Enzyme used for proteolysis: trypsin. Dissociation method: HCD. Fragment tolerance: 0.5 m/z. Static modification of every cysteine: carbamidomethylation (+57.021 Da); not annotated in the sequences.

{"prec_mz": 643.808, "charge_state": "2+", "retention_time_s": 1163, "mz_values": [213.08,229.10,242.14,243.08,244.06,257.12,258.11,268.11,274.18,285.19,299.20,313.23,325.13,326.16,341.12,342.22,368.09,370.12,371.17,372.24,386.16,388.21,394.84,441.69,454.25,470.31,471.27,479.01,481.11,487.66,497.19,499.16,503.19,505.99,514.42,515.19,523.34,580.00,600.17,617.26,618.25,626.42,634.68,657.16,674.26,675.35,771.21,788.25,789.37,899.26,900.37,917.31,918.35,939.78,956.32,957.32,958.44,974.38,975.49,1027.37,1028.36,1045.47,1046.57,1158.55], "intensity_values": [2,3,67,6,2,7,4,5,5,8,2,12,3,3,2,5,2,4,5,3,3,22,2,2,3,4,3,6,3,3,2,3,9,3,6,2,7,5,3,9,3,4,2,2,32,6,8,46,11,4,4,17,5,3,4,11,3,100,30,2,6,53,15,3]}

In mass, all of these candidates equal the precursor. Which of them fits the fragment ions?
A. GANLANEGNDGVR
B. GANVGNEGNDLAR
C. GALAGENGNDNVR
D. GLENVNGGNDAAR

It is C, GALAGENGNDNVR. b and y ions that find a matching peak: 6 for A, 4 for B, 19 for C and 0 for D.

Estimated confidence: secure
Peak annotations:
m/z 274.18: y2
m/z 388.21: y3
m/z 503.19: y4
m/z 617.26: y5
m/z 674.26: y6
m/z 788.25: y7
m/z 917.31: y8
m/z 974.38: y9
m/z 487.66: y9(2+)
m/z 1045.47: y10
m/z 523.34: y10(2+)
m/z 1158.55: y11
m/z 242.14: b3
m/z 313.23: b4
m/z 370.12: b5
m/z 499.16: b6
m/z 257.12: y2-NH3
m/z 371.17: y3-NH3
m/z 600.17: y5-NH3
m/z 657.16: y6-NH3
m/z 771.21: y7-NH3
m/z 900.37: y8-NH3
m/z 956.32: y9-H2O
m/z 957.32: y9-NH3
m/z 1027.37: y10-H2O
m/z 1028.36: y10-NH3
m/z 481.11: b6-H2O
m/z 285.19: a4
m/z 342.22: a5
m/z 618.25: y5 iso1
m/z 675.35: y6 iso1
m/z 789.37: y7 iso1
m/z 918.35: y8 iso1
m/z 958.44: y9-NH3 iso1
m/z 975.49: y9 iso1
m/z 1046.57: y10 iso1